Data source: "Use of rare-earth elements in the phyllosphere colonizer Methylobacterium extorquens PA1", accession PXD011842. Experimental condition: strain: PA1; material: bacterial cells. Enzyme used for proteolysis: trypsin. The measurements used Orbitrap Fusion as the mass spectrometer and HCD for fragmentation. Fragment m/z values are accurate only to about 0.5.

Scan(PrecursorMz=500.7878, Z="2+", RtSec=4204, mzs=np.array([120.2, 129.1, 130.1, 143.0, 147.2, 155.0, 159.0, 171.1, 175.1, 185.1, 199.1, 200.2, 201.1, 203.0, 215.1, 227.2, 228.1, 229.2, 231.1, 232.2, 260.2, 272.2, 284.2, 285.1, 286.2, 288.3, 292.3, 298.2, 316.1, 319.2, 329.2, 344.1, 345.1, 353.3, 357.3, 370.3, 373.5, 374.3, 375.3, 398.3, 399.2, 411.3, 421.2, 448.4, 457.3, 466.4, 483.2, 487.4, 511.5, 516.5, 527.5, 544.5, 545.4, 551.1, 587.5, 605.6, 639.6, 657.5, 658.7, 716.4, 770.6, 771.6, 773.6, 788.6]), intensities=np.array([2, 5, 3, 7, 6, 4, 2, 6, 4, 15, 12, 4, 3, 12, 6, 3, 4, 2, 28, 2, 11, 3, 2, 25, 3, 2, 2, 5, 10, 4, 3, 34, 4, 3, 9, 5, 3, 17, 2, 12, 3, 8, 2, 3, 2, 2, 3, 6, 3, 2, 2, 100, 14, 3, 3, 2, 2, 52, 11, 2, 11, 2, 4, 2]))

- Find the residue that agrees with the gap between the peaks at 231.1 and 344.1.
  The spacing comes out at 113.0. That corresponds to leucine or isoleucine (L/I), residue mass 113.1.

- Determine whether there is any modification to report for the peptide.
  No, none to report.

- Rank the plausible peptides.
  DDLIGINLK
Match confidence: 99%
Lower-ranked matches: none in contention

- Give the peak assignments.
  {"y1": 147.2, "a2": 203.0, "b2": 231.1, "y2": 260.2, "a3": 316.1, "b3": 344.1, "y3-17": 357.3, "y3": 374.3, "y3 iso1": 375.3, "b4": 457.3, "y4": 487.4, "y5": 544.5, "y5 iso1": 545.4, "y6": 657.5, "y6 iso1": 658.7, "y7": 770.6, "y7 iso1": 771.6}

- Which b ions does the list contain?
  b2, b3 and b4.